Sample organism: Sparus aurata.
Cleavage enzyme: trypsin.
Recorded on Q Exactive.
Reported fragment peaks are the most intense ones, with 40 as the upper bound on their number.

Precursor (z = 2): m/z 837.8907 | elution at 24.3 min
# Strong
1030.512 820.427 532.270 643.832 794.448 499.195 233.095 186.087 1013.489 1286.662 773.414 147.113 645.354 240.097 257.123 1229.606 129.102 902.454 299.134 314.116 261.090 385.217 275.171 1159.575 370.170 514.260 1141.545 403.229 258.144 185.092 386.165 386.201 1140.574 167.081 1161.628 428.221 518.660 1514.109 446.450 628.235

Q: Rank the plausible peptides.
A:
1. EMANAQQEQIEQQK	very strong

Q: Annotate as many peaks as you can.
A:
* 129.102 = y1-H2O
* 147.113 = y1
* 186.087 = int. AN
* 233.095 = a2
* 257.123 = int. QQ
* 258.144 = y2-NH3
* 261.090 = b2
* 275.171 = y2
* 314.116 = b3-H2O
* 385.217 = y3-H2O
* 386.165 = int. QQE
* 386.201 = y3-NH3
* 403.229 = y3
* 499.195 = b5-H2O
* 514.260 = y4-H2O
* 532.270 = y4
* 628.235 = b6-NH3
* 645.354 = y5
* 773.414 = y6
* 902.454 = y7
* 1013.489 = y8-NH3
* 1030.512 = y8
* 1141.545 = y9-NH3
* 1229.606 = y10

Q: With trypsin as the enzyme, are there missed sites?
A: Zero.

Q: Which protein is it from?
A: Plectin (pleca, A0A671YRC3), residues 2665 to 2678.

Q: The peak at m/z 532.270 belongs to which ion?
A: That peak, m/z 532.270, is y4: the last 4 residues (EQQK), charge 1+.

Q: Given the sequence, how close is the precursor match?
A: Error in ppm: -0.6 (calculated m/z 837.8912).